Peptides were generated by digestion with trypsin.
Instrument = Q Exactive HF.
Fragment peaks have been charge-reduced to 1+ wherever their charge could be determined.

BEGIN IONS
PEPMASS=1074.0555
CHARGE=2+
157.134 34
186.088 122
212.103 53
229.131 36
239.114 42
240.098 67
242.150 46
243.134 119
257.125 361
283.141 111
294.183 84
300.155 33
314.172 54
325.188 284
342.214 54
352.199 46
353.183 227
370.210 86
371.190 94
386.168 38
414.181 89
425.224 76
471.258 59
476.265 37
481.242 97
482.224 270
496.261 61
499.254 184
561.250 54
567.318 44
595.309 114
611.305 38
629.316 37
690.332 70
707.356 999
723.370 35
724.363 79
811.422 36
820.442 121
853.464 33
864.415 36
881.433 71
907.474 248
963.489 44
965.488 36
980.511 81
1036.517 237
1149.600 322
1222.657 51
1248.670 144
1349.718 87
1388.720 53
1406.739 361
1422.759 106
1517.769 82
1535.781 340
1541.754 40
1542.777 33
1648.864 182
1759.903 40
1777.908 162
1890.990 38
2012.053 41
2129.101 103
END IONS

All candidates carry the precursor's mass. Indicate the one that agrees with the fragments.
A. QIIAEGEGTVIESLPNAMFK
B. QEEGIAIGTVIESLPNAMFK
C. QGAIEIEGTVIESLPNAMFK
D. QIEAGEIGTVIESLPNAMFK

Best fit: C
A count of matched b and y ions gives 13 for A, 11 for B, 19 for C and 15 for D.

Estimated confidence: 99%
Identified fragments:
y2 +FK 294.183
y3 +M 425.224
y4 +A 496.261
y6 +PN 707.356
y7 +L 820.442
y8 +S 907.474
y9 +E 1036.517
y10 +I 1149.600
y11 +V 1248.670
y12 +T 1349.718
y13 +G 1406.739
y14 +E 1535.781
y15 +I 1648.864
y16 +E 1777.908
y17 +I 1890.990
b2 +QG 186.088
b3 +A 257.125
b4 +I 370.210
b5 +E 499.254
y6-NH3 690.332
y13-H2O 1388.720
y14-H2O 1517.769
y16-H2O 1759.903
b3-H2O 239.114
b3-NH3 240.098
b4-H2O 352.199
b4-NH3 353.183
b5-H2O 481.242
b5-NH3 482.224
b6-NH3 595.309
b7-H2O 723.370
b9-H2O 881.433
b10-H2O 980.511
b14-H2O 1422.759
a3 229.131
a4 342.214
a5 471.258
int(PN) 212.103
int(GAI) 242.150
int(IE) 243.134
int(PNA) 283.141
int(IEG) 300.155
int(AIE) 314.172
int(LPN) 325.188
int(PNAM) 414.181
int(PNAMF) 561.250